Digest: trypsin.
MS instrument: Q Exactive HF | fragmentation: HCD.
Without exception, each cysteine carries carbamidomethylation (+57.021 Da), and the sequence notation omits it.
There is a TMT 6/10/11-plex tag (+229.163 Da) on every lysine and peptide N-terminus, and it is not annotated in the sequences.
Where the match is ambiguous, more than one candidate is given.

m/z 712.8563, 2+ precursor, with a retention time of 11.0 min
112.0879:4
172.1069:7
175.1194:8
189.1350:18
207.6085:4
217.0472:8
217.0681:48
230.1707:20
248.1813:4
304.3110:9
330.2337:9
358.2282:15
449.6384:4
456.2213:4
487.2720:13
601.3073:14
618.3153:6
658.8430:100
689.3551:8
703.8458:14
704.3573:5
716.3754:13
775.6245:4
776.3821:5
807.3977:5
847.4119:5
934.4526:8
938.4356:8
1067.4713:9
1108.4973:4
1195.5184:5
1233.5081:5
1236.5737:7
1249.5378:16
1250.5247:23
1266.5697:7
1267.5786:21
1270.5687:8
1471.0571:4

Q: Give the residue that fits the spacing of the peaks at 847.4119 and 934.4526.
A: The gap comes to 87.0407. The residue that fits is serine (S), residue mass 87.0320.

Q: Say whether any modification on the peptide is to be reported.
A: Yes, it is modified: methylation on R11.

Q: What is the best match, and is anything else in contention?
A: QEMASASSSQR(me)
Confidence: probable

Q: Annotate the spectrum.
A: 172.1069 = y1-17; 189.1350 = y1; 230.1707 = cleaved tag; 330.2337 = a1; 358.2282 = b1; 487.2720 = b2; 618.3153 = b3; 689.3551 = b4; 703.8458 = precursor-18^2; 776.3821 = b5; 807.3977 = y8; 847.4119 = b6; 934.4526 = b7; 938.4356 = y9; 1067.4713 = y10; 1236.5737 = b10

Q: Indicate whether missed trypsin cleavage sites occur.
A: There are none.

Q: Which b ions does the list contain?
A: b1, b2, b3, b4, b5, b6, b7 and b10.